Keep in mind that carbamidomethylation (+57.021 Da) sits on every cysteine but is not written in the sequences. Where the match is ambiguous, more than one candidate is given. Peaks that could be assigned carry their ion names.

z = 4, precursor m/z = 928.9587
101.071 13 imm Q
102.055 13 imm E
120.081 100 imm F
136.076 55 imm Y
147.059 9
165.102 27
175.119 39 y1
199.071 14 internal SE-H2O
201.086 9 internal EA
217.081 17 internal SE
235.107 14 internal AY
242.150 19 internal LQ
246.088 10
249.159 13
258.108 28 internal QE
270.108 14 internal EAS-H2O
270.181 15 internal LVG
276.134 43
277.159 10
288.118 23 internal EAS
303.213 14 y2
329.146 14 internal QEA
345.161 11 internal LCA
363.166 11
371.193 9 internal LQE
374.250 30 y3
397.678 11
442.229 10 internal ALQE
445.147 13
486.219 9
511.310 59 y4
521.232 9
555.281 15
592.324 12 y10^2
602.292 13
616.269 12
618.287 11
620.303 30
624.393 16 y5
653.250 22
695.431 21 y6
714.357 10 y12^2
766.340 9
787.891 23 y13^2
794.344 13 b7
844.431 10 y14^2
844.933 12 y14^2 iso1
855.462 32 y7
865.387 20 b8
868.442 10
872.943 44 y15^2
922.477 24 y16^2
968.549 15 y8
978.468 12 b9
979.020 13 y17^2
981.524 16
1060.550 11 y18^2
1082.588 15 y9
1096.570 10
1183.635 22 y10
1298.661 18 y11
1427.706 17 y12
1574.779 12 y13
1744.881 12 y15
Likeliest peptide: [Carbamyl]-FQSSAVMALQEASEAYLVGLFEDTNLCAIHAKR 0.99
Molecular formula: C162H254N44O52S2 | Cleavages seen: 21 of 32 | Organism: Homo sapiens | Neutral mass: 3711.806 Da

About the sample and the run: Organism: Homo sapiens. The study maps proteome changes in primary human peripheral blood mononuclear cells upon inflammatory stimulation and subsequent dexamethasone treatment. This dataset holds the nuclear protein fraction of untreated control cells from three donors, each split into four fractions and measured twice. The sample: material: peripheral blood mononuclear cells; treatment: untreated control; extract: nuclear proteins; method: Q Exactive LC-MS/MS. Proteins were subjected to digestion with trypsin. Peptide fragmentation: HCD.